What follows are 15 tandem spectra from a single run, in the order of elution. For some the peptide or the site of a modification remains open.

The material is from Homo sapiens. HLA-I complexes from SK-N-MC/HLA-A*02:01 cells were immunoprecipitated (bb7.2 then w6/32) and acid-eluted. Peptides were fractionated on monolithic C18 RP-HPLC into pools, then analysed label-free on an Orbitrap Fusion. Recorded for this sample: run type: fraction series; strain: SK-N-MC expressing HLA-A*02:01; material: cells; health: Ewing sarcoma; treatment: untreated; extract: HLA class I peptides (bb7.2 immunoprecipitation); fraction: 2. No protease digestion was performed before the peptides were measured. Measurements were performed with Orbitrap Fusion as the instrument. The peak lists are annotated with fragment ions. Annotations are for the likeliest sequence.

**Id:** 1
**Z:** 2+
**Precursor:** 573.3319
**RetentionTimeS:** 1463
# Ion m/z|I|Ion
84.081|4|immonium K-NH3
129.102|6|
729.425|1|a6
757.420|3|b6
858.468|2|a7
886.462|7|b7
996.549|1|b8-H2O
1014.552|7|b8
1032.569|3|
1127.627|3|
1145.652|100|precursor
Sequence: KLRETEEKL, probability 0.90

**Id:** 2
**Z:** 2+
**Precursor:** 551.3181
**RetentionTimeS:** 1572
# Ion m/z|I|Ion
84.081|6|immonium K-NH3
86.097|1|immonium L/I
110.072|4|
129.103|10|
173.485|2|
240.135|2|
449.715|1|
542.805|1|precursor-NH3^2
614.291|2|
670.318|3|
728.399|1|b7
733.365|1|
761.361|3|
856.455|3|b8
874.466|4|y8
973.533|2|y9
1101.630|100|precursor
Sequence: KVTDNGLQKV, probability 0.90

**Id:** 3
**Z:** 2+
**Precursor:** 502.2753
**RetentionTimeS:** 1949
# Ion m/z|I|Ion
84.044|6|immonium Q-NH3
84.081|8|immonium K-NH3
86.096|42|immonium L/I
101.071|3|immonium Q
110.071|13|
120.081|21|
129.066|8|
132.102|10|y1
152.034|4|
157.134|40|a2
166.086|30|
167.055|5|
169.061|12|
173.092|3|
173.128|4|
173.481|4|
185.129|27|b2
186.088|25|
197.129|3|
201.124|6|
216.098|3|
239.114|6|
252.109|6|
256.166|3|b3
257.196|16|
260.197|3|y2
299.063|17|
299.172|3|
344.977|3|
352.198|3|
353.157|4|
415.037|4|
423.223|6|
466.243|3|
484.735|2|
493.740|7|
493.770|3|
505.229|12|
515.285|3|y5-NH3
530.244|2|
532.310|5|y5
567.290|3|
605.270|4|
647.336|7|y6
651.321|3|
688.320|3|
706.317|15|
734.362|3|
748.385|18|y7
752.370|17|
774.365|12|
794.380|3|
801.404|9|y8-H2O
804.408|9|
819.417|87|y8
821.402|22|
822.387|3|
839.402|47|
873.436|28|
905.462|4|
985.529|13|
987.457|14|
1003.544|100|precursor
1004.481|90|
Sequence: ALATDQGSKL, probability 0.99

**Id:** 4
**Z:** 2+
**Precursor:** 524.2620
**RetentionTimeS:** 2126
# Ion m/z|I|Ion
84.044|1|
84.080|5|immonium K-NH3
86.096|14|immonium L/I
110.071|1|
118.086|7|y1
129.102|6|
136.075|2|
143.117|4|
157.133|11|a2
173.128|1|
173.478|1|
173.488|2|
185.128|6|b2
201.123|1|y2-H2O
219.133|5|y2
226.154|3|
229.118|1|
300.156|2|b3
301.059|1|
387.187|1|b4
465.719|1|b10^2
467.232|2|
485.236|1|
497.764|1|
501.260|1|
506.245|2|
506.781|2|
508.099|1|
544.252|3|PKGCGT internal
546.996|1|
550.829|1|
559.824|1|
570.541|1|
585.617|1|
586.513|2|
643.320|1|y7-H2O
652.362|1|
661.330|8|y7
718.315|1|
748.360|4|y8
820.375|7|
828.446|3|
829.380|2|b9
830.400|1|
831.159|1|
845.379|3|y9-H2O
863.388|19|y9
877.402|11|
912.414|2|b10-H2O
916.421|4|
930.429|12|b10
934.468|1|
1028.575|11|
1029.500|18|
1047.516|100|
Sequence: ALDSPKGCGTV, probability 0.99

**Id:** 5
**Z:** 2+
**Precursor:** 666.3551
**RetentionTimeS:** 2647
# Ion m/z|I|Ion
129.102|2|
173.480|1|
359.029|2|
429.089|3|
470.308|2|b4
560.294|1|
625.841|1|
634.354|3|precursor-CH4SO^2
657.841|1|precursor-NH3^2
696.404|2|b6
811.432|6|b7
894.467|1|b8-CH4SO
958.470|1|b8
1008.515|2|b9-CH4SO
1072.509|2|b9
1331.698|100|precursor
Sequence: RLLSPEDM(+15.99)NKL, probability 0.90

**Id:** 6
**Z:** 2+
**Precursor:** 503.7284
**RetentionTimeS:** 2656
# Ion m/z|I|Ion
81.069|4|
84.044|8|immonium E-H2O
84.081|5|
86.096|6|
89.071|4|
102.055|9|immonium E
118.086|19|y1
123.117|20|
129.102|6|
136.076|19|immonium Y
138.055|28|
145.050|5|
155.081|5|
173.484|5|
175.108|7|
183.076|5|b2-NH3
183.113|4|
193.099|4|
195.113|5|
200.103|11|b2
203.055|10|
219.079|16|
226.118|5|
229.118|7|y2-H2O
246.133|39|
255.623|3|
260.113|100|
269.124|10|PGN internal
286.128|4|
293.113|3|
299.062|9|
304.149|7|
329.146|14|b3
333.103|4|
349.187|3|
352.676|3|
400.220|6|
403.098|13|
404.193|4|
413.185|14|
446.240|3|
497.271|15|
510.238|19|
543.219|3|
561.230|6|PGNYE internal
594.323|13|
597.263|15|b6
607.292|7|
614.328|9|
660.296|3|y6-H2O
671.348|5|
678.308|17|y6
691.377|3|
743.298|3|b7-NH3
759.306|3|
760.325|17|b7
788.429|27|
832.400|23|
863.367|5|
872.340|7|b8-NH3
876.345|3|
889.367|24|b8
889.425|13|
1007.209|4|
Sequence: AQEPGNYEV, probability 0.99
Looks chimeric with: AM(+15.99)PPPPPQGV [z=2] - y2 175.108, b2 219.079, y4 400.220, b4 413.185, y5 497.271, b5 510.238, y6 594.323, b6 607.292, y7 691.377, y8 788.429, b8 832.400, b9 889.425

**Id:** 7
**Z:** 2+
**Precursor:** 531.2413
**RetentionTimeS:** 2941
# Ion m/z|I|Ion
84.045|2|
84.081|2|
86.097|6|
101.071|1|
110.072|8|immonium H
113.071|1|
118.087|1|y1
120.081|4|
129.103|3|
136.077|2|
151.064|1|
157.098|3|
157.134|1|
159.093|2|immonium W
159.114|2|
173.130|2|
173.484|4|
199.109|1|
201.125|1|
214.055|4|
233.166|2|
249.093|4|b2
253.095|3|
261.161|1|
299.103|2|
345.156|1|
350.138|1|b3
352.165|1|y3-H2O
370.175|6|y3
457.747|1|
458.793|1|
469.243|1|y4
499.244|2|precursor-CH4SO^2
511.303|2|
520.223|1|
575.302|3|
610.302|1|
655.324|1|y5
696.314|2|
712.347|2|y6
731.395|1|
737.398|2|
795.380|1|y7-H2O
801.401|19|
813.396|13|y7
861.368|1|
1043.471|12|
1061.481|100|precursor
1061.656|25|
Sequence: TM(+15.99)TGWVHDV, probability 0.99

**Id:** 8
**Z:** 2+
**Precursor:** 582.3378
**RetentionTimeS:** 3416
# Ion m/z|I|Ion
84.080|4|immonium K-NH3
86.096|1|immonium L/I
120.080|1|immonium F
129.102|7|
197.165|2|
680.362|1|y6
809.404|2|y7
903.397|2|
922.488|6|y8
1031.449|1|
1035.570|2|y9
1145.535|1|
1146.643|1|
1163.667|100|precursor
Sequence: KIIEDKTFGL, probability 0.90

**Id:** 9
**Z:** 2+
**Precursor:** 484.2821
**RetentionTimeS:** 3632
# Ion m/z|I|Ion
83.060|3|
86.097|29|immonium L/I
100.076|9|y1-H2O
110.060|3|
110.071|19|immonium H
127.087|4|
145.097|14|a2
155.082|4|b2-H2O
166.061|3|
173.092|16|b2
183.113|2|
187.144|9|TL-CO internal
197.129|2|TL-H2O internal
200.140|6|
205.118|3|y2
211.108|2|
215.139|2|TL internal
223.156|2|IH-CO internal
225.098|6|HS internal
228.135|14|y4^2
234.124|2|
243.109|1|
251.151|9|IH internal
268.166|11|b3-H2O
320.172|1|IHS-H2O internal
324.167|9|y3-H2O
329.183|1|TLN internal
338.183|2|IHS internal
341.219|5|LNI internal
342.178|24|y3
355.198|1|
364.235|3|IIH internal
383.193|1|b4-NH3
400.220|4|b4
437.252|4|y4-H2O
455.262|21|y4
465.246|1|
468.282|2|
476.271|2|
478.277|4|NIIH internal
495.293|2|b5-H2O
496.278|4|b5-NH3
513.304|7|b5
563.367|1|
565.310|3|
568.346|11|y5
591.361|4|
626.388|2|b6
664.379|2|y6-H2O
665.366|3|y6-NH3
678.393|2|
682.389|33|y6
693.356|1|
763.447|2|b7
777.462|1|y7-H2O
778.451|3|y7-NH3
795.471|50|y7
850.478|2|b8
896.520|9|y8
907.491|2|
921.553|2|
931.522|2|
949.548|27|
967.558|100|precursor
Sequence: ATLNIIHSV, probability 0.99

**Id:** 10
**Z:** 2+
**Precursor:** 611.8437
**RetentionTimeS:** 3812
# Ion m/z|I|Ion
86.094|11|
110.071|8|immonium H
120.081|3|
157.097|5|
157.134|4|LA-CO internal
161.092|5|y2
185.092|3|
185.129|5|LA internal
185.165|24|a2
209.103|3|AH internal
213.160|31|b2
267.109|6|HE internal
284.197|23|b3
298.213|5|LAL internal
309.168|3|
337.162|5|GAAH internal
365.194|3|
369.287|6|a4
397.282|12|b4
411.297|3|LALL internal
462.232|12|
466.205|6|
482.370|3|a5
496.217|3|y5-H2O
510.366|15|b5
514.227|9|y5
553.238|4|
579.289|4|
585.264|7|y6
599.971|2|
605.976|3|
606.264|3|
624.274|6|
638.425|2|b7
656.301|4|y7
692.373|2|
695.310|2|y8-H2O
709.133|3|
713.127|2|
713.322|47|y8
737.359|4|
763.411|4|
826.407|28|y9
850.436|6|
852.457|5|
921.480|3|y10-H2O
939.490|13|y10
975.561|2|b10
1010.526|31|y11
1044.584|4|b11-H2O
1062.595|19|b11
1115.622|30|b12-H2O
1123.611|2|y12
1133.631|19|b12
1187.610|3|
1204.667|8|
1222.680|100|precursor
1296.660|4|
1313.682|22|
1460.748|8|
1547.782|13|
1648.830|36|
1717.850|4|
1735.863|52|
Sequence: VLALLGAAHESAA, probability 0.99

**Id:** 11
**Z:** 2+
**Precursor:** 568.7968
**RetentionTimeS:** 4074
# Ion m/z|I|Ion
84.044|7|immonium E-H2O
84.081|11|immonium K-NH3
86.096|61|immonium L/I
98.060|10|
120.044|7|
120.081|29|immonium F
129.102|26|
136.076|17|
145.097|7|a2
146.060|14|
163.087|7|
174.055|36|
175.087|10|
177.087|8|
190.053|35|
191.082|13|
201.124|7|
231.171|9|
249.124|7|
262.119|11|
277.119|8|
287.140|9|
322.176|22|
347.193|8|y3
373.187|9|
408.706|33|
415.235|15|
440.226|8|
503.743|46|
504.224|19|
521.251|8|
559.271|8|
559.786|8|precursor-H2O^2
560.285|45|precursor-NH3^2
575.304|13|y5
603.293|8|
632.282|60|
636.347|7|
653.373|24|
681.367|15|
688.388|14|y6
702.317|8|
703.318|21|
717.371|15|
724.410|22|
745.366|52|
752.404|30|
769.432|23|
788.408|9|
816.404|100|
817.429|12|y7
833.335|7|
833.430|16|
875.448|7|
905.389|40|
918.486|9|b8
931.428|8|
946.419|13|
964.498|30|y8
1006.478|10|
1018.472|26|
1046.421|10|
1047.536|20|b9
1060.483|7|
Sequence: ATFEIDLKEA, probability 0.99

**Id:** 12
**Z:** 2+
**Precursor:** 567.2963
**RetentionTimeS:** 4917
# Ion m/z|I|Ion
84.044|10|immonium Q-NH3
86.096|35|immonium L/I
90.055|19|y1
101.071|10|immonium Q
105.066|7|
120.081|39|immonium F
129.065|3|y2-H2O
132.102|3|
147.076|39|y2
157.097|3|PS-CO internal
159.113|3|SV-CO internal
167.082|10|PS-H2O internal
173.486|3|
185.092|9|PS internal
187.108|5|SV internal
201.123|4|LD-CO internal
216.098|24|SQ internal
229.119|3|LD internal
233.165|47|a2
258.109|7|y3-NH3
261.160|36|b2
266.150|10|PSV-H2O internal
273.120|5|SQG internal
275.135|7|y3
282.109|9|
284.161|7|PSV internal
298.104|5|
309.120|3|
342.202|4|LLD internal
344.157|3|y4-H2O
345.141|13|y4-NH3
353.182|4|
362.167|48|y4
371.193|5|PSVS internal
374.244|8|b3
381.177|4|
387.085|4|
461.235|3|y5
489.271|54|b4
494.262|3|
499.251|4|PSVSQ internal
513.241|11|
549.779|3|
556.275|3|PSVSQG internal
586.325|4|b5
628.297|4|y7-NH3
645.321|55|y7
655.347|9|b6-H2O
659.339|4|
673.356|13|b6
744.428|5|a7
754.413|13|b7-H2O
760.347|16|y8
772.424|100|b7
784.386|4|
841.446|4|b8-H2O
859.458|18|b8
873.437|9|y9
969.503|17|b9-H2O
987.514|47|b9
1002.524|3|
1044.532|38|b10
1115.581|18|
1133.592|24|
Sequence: FLLDPSVSQGA, probability 0.99

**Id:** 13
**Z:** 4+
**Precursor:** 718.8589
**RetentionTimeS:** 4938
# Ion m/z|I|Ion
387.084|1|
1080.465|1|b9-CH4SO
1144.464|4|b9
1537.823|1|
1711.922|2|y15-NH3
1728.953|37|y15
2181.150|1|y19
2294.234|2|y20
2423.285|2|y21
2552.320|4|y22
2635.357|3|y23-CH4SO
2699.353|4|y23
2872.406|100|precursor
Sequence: (+42.01)-MM(+15.99)EELHSLDPRRQELLEARFTGVG, probability 0.65 or (+42.01)-M(+15.99)MEELHSLDPRRQELLEARFTGVG, probability 0.25
The peaks do not settle the modification site.

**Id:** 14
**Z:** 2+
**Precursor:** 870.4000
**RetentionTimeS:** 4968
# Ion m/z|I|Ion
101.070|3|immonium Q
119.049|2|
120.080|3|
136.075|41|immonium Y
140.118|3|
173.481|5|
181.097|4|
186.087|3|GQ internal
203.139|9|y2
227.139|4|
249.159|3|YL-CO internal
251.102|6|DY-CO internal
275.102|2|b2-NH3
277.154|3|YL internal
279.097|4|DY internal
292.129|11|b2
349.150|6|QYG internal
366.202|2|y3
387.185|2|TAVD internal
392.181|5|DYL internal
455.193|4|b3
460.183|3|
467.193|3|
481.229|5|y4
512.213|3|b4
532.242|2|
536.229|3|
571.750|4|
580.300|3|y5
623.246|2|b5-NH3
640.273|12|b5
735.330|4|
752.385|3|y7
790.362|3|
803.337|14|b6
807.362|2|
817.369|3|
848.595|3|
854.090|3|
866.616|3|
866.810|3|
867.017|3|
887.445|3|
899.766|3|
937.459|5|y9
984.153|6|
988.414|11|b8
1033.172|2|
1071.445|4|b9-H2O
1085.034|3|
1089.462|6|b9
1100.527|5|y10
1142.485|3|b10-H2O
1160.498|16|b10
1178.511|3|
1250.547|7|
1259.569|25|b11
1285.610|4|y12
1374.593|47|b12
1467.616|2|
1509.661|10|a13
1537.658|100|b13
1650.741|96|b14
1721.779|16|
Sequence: YQYGQYGQTAVDYLA, probability 0.99

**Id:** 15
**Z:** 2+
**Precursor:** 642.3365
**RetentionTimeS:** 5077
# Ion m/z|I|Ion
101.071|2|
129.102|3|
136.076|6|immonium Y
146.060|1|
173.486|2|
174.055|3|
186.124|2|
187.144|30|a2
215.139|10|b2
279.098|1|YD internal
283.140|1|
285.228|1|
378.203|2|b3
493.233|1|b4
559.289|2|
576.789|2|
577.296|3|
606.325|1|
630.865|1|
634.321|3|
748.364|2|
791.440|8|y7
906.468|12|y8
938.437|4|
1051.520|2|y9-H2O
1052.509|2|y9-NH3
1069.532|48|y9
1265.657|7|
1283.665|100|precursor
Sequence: TLYDLEARGFV, probability 0.90